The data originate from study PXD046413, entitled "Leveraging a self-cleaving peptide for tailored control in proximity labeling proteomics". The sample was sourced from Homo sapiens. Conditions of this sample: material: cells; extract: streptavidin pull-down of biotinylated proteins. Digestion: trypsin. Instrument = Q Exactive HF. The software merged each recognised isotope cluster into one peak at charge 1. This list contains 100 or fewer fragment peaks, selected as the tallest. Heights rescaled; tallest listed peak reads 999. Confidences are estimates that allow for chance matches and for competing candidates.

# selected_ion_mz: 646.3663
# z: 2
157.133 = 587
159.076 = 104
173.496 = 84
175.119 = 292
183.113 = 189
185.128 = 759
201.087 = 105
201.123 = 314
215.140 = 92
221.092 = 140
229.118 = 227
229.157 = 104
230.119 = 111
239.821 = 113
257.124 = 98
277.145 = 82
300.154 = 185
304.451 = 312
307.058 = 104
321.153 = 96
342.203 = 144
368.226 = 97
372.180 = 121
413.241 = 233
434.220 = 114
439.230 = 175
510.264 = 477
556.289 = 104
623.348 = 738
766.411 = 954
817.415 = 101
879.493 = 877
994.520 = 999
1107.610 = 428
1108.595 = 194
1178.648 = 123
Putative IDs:
#1 LALDIE[Methyl]IATYR (prob. 45%)
#2 LALDLE[Methyl]IATYR (prob. 45%)
Observed mass: 1290.718 Da
Labelled peaks, assuming the first: y(8) (994.520); y(6) (766.411); y(7) (879.493); b(2) (185.128); y(5) (623.348); a(2) (157.133); y(4) (510.264); y(9) (1107.610); int LD-CO (201.123); y(1) (175.119); b(4) (413.241); int LD (229.118); int ALD (300.154); y(3) (439.230); int LDI (342.203); y(10) (1178.648); int DIE[Methyl] (372.180); y(2)-NH3 (321.153)